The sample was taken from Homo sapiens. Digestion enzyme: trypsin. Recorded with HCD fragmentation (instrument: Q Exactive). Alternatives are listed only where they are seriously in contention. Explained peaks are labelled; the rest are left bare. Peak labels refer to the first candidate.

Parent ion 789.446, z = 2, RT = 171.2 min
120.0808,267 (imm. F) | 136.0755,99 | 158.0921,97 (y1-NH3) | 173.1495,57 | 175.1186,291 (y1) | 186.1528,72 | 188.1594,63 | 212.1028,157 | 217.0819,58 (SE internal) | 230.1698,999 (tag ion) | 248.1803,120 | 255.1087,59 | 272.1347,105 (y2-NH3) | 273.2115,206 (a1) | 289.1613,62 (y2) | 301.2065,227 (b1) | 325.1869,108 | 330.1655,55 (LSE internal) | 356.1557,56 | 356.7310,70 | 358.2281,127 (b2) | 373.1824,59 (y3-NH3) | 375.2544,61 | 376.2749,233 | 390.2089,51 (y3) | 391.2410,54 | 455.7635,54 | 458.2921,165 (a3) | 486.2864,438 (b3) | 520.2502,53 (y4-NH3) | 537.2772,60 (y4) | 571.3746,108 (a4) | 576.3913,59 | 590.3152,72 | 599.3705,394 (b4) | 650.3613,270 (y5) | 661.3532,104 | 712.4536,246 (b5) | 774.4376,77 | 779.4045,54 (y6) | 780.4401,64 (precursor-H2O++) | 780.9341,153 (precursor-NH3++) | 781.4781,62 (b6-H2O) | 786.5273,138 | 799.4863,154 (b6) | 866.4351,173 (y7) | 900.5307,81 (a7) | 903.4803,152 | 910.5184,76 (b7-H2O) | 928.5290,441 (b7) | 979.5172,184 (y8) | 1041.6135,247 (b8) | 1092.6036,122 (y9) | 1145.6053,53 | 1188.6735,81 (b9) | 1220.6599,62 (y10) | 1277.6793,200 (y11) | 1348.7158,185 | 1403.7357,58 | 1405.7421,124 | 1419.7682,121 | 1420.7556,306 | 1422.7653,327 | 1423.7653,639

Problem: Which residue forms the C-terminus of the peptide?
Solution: Arginine, i.e. R.

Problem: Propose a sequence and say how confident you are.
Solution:
  [+229.1629]-AGQLLSELFTNR: 0.85
  [+229.1629]-AGQLISELFTNR: 0.15
I/L variants: identical fragment masses.

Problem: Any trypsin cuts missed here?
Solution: No missed sites.

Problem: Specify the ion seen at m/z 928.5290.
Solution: What appears at m/z 928.5290 is b7, namely the first 7 residues (AGQLLSE), charge 1+.

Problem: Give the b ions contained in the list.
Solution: b1, b2, b3, b4, b5, b6, b7, b8 and b9.

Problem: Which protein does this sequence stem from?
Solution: Liver carboxylesterase 1 (CES1, P23141), residues 93 to 104 (not unique: other genes encoding it, 1).